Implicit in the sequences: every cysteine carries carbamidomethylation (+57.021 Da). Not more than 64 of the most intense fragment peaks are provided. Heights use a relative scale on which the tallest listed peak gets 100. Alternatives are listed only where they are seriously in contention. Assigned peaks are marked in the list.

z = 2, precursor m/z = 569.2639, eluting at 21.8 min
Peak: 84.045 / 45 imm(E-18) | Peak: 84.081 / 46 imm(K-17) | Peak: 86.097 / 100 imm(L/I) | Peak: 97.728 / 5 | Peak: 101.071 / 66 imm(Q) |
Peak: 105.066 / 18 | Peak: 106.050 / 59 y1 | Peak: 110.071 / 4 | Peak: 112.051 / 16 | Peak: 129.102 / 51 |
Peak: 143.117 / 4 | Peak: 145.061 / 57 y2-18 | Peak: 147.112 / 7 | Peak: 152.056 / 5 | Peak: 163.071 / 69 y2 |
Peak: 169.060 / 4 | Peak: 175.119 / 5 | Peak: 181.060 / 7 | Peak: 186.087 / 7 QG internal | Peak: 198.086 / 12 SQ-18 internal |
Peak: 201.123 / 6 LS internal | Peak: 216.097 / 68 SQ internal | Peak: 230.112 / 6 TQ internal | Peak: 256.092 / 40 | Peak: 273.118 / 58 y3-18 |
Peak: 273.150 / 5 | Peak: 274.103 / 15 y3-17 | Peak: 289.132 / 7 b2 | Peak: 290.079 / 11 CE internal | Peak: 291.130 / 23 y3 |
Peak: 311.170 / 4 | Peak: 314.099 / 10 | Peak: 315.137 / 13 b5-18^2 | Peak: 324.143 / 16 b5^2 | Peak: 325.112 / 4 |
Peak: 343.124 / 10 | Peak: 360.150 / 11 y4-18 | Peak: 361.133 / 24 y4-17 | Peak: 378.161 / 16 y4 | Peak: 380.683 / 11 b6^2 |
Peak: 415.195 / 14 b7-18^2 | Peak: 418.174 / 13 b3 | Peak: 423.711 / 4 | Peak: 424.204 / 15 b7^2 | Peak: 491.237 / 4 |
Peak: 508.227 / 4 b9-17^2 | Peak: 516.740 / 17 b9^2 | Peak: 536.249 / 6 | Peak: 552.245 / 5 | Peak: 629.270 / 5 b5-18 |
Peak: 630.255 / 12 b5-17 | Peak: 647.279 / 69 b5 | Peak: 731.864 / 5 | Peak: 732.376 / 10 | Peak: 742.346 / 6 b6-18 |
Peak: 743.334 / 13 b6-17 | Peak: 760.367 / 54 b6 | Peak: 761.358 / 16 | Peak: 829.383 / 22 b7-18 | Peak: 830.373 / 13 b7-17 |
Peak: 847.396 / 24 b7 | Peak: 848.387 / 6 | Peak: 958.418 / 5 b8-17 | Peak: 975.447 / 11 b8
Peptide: KCETQLSQGS
Confidence: high, 99%
Modifications: only the fixed ones
Theoretical neutral mass: 1136.5132 Da
Precursor error: +0.1 ppm
Intensity explained: 80%
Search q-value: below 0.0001
Order taken from the database: K1-C2, T4-Q5

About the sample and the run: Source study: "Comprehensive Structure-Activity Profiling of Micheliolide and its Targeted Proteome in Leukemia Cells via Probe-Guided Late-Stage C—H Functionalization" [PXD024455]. This sample is of Homo sapiens origin. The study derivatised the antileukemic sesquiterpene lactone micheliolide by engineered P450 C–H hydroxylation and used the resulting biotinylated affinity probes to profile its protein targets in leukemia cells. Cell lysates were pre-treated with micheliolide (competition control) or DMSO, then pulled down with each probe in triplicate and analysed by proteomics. The sample: strain: M9-ENL1; material: cell lysate; extract: neutravidin pull-down with biotinylated micheliolide probe. The proteins were cleaved with trypsin. Fragment spectra were generated by HCD and measured on Q Exactive Plus.